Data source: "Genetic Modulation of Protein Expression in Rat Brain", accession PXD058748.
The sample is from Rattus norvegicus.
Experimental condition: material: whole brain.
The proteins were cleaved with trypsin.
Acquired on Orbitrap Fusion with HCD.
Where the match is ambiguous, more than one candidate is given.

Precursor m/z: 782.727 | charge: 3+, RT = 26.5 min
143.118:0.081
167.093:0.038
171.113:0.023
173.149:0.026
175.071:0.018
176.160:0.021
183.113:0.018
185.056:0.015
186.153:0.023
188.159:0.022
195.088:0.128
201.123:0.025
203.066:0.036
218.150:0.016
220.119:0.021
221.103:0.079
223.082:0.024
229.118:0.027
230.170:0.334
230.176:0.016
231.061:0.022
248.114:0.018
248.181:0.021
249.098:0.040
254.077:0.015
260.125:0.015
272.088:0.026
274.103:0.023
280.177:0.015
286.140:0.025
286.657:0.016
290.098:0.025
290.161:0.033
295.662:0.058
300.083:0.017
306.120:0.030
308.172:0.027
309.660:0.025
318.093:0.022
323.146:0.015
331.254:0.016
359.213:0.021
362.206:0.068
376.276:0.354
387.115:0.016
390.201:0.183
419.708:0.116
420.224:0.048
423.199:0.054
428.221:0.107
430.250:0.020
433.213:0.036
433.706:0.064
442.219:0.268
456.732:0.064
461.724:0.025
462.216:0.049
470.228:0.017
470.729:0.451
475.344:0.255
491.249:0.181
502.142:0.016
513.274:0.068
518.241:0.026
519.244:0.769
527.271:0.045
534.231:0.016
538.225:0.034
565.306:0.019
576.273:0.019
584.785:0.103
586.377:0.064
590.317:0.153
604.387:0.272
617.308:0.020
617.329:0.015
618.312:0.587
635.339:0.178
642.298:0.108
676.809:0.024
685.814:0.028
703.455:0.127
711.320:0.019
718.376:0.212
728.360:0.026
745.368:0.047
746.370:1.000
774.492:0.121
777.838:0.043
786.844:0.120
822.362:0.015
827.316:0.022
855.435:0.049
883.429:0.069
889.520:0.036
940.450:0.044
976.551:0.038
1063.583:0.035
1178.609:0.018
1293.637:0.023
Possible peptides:
#1 (tmt)-C(cam)EVQHGIDDSSDAVEVK(tmt): 0.99
Monoisotopic mass: 2345.1575 Da
Intensity explained: 83%
Bond coverage: 16 of 16
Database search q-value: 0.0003
Observed mass: 2345.159 Da
Order not shown by the fragments: none
Fragment matches: 376.28 y1+ | 475.34 y2+ | 604.39 y3+ | 703.46 y4+ | 774.49 y5+ | 889.52 y6+ | 976.55 y7+ | 1063.58 y8+ | 1178.61 y9+ | 1293.64 y10+ | 390.20 b1+ | 519.24 b2+ | 618.31 b3+ | 746.37 b4+ | 883.43 b5+ | 442.22 b5++ | 940.45 b6+ | 470.73 b6++ | 527.27 b7++ | 584.79 b8++ | 642.30 b9++ | 685.81 b10++ | 786.84 b12++ | 822.36 b13++ | 586.38 y3-H2O+ | 728.36 b4-H2O+ | 433.21 b5-H2O++ | 433.71 b5-NH3++ | 461.72 b6-H2O++ | 462.22 b6-NH3++ | 576.27 b8-NH3++ | 676.81 b10-H2O++ | 777.84 b12-H2O++ | 362.21 a1+ | 491.25 a2+ | 590.32 a3+ | 718.38 a4+ | 855.44 a5+ | 143.12 internal GI-CO | 167.09 internal HG-CO | 171.11 internal GI | 175.07 internal SS | 185.06 internal DS-H2O | 195.09 internal HG | 201.12 internal EV-CO | 203.07 internal DS | 229.12 internal EV | 231.06 internal DD | 272.09 internal DSS-H2O | 274.10 internal SDA | 286.14 internal GID | 290.10 internal DSS | 300.08 internal DDS-H2O | 308.17 internal HGI | 318.09 internal DDS | 323.15 internal QHG | 423.20 internal HGID | 230.17 cleaved tag